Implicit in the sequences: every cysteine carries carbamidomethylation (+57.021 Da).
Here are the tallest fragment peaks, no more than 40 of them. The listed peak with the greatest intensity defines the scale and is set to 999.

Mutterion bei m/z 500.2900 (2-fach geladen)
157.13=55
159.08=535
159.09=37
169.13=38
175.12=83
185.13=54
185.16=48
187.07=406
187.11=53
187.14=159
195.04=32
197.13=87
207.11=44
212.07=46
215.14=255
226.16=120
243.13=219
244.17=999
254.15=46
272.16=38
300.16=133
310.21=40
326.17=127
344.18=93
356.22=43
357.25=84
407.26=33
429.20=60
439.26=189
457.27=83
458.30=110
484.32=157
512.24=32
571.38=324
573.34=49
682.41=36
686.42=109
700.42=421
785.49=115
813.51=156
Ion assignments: 244.17: y2, 357.25: y3, 458.30: y4, 571.38: y5, 700.42: y6, 813.51: y7, 407.26: y7^2, 187.07: b2, 300.16: b3, 429.20: b4, 226.16: y2-H2O, 682.41: y6-H2O, 159.08: a2, 272.16: a3, 157.13: AL-CO internal, 185.13: AL internal, 187.14: IT-CO internal, 197.13: IT-H2O internal, 215.14: IT internal, 243.13: LE internal, 326.17: EIT-H2O internal, 344.18: EIT internal, 356.22: LEI internal, 457.27: LEIT internal
Leading candidate: DALEITIPK
Conf.: 99%
Matched intensity: 81%
Backbone bonds with an ion: 6 of 8
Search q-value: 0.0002
Species: Aquifex aeolicus
Order not shown by the fragments: D1-A2, P8-K9

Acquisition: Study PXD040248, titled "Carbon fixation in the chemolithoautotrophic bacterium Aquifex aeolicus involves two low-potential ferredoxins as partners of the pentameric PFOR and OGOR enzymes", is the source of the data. Source species: Aquifex aeolicus. Proteins were proteolysed with trypsin. MS2 spectra: HCD, acquired on Q Exactive.